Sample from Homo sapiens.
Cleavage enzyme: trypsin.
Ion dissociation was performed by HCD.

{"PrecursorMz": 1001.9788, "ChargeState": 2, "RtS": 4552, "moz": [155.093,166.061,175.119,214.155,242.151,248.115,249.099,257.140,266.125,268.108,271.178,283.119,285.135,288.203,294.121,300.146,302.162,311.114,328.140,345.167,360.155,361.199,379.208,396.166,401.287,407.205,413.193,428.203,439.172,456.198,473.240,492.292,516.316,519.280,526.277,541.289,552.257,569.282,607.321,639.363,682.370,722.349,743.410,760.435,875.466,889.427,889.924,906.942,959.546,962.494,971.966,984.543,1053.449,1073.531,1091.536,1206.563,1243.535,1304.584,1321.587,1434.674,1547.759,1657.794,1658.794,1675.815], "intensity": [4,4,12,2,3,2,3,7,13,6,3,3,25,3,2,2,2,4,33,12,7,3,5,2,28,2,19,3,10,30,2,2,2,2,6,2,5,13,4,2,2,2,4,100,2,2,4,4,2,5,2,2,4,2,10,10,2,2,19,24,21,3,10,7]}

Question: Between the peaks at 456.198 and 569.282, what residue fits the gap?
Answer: The gap comes to 113.084. The residue that fits is leucine or isoleucine (L/I), residue mass 113.084.

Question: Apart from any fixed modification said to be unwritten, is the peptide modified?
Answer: Affirmative: carbamylation on the N-terminus.

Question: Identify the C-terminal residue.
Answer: It is arginine (R).

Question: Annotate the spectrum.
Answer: y1 at 175.119, int QL-CO at 214.155, int QL at 242.151, int HQ at 266.125, y2-NH3 at 271.178, y2 at 288.203, a2 at 300.146, b2 at 328.140, int DPF at 360.155, int HQL at 379.208, y3 at 401.287, a3 at 428.203, b3-NH3 at 439.172, b3 at 456.198, y8-NH3^2+ at 473.240, int HQLL at 492.292, y4 at 516.316, a4 at 541.289, b4-NH3 at 552.257, b4 at 569.282, b5 at 682.370, y6-NH3 at 743.410, y6 at 760.435, y7 at 875.466, y15^2+ at 906.942, y8 at 962.494, y9-H2O at 1073.531, y9 at 1091.536, y10 at 1206.563, y11 at 1321.587, y12 at 1434.674, y13 at 1547.759, y14-H2O at 1657.794, y14-NH3 at 1658.794, y14 at 1675.815

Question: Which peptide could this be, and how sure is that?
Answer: (+43.01)-FHQLLDDESDPFDILR - 99%

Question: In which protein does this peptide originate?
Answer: Intracellular hyaluronan-binding protein 4 (HABP4, Q5JVS0), residues 28 to 43.

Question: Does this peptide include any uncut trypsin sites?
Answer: No missed sites.

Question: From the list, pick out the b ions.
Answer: b2, b3, b4 and b5.

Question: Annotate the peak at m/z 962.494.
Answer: Ion y8 is the peak at m/z 962.494: the last 8 residues (SDPFDILR), charge 1+.